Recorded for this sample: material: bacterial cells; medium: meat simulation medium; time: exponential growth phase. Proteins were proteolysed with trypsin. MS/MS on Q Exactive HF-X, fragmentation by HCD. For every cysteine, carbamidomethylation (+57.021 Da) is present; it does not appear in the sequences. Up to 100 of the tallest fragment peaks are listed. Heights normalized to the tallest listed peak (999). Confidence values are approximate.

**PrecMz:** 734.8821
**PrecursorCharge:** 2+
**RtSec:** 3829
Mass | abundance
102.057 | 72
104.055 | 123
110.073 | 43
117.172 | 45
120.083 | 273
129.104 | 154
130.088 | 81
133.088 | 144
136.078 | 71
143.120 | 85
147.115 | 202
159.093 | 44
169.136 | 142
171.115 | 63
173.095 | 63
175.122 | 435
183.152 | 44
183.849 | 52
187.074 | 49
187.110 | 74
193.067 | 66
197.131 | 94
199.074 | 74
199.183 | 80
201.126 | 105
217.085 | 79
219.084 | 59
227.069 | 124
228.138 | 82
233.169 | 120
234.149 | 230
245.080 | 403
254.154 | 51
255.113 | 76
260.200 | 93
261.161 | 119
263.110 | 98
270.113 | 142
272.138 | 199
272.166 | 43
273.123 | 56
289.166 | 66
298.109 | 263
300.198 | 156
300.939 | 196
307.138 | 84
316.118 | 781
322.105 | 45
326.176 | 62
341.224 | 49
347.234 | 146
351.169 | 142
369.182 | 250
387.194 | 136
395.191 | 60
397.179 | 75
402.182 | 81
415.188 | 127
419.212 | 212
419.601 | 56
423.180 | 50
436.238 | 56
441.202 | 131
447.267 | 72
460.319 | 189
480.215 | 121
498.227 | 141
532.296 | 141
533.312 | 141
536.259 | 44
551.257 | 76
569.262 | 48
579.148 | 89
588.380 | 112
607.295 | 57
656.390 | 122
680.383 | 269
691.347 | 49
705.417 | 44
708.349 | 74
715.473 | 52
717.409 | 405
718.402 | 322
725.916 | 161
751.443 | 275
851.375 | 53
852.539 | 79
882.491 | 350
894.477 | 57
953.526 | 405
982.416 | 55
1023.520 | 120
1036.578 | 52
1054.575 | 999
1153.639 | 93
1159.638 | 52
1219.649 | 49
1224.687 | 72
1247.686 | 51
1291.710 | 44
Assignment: EDAVTAMYQLLSK (99%)
Monoisotopic mass: 1467.7279 Da
Matched intensity: 47%
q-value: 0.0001
Protein: Ribonucleoside hydrolase RihC (CNY62_00340, A0A1D2KV14)
Residues: 103-115
Taxon: Brochothrix thermosphacta
Peaks accounted for:
| m/z | ion |
|---|---|
| 102.057 | a1 |
| 104.055 | imm. M |
| 129.104 | y1-H2O |
| 130.088 | y1-NH3 |
| 136.078 | imm. Y |
| 143.120 | int(AV-CO) |
| 147.115 | y1 |
| 171.115 | int(AV) |
| 173.095 | int(TA) |
| 187.074 | int(DA) |
| 201.126 | int(VT) |
| 217.085 | a2 |
| 227.069 | b2-H2O |
| 234.149 | y2 |
| 245.080 | b2 |
| 254.154 | int(AVT-H2O) |
| 272.166 | int(AVT) |
| 298.109 | b3-H2O |
| 316.118 | b3 |
| 347.234 | y3 |
| 387.194 | a4 |
| 397.179 | b4-H2O |
| 415.188 | b4 |
| 460.319 | y4 |
| 498.227 | b5-H2O |
| 536.259 | int(MYQL) |
| 569.262 | b6-H2O |
| 588.380 | y5 |
| 751.443 | y6 |
| 882.491 | y7 |
| 953.526 | y8 |
| 1054.575 | y9 |
| 1153.639 | y10 |
| 1224.687 | y11 |